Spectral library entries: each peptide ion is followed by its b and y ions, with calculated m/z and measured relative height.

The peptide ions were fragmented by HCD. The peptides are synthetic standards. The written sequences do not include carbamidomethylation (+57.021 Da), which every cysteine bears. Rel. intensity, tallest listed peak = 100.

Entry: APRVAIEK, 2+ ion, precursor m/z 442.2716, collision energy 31
[
    (147.113, 75) (y1)
    (248.156, 6) (b5^2+)
    (276.155, 22) (y2)
    (325.198, 8) (b3)
    (369.219, 3) (b7^2+)
    (389.239, 6) (y3)
    (406.753, 14) (y7^2+)
    (424.267, 8) (b4)
    (495.304, 61) (b5)
    (559.345, 3) (y5)
    (608.388, 100) (b6)
    (737.430, 100) (b7)
    (812.499, 3) (y7)
]

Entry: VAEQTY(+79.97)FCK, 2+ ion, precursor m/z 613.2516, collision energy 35
[
    (147.113, 29) (y1)
    (171.113, 90) (b2)
    (300.155, 13) (b3)
    (307.143, 83) (y2)
    (399.648, 8) (y5^2+)
    (428.214, 1) (b4)
    (454.212, 82) (y3)
    (463.678, 2) (y6^2+)
    (697.242, 64) (y4)
    (798.289, 100) (y5)
    (926.348, 6) (y6)
    (1055.390, 21) (y7)
    (1126.427, 30) (y8)
]

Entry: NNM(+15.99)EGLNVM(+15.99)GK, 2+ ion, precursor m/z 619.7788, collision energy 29
[
    (147.113, 6) (y1)
    (204.134, 57) (y2)
    (229.093, 46) (b2)
    (351.170, 60) (y3)
    (376.129, 30) (b3)
    (432.218, 1) (y8^2+)
    (450.238, 31) (y4)
    (505.171, 12) (b4)
    (505.736, 32) (y9^2+)
    (562.757, 23) (y10^2+)
    (564.281, 66) (y5)
    (675.277, 5) (b6)
    (677.365, 22) (y6)
    (734.387, 100) (y7)
    (789.320, 3) (b7)
    (863.429, 74) (y8)
    (888.388, 5) (b8)
    (1010.465, 35) (y9)
    (1035.423, 2) (b9)
]